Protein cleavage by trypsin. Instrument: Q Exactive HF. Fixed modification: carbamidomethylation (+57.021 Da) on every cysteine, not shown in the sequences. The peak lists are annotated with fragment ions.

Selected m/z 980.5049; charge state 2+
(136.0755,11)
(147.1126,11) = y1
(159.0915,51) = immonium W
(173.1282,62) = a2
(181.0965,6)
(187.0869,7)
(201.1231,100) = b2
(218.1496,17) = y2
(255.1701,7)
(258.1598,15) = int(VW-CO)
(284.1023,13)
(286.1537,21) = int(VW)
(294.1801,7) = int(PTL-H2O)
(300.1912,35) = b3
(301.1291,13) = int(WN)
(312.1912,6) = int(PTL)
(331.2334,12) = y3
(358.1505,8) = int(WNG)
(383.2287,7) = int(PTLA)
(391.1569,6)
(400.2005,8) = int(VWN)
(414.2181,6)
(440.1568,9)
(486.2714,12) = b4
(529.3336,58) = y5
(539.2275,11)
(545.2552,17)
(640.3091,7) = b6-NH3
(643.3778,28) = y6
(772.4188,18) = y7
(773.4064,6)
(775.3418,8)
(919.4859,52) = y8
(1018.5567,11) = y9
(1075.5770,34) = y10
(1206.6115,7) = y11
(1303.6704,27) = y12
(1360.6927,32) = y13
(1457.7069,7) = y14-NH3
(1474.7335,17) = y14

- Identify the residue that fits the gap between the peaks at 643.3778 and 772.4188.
  A difference of 129.0410 is observed; it matches glutamate (E), residue mass 129.0426.

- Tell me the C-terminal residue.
  K, that is, lysine.

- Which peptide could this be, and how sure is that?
  TVVWNGPMGVFENPTLAK, confident, 99%

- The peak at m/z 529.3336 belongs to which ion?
  It is y5 at m/z 529.3336: the last 5 residues (PTLAK), charge 1+.